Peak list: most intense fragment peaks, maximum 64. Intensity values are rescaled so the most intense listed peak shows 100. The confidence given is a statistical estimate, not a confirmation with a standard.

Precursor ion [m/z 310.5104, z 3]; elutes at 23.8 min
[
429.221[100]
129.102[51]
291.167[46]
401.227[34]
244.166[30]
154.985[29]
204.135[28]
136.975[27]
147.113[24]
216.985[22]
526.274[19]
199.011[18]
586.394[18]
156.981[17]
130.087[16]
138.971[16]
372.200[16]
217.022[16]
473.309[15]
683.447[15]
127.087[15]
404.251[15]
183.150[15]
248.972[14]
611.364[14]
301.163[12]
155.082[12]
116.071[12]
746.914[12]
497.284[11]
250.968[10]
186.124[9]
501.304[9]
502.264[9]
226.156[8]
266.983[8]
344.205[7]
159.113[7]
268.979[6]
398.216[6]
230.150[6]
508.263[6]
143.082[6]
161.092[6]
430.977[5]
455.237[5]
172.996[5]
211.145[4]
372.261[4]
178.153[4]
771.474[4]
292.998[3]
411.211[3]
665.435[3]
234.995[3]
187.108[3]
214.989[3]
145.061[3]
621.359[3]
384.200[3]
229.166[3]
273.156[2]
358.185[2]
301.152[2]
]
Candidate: GSRAGPLSGK
Estimated probability: 99%
Other contenders: none close
Mods: none | Chemical formula: C38H68N14O13 | Calculated monoisotopic mass: 928.5090 Da | Share of listed intensity explained: 47% | Taxon: Homo sapiens | Precursor neutral mass: 928.509 Da | Residues the ladder does not order: G1-S2
Fragment matches:
147.113 y1
204.135 y2
291.167 y3
404.251 y4
501.304 y5
145.061 b2
301.163 b3
372.200 b4
429.221 b5
526.274 b6
129.102 y1-H2O
130.087 y1-NH3
186.124 y2-H2O
187.108 y2-NH3
273.156 y3-H2O
411.211 b5-H2O
508.263 b6-H2O
344.205 a4
401.227 a5

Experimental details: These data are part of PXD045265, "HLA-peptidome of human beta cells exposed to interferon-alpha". The sample is from Homo sapiens. Conditions of this sample: strain: ECN90 beta-cell line; material: pancreatic beta cells; treatment: interferon-alpha; fraction: odd HPLC fractions pool. The analysis was done without digesting the sample with a protease. The experiment used Q Exactive HF as its mass spectrometer.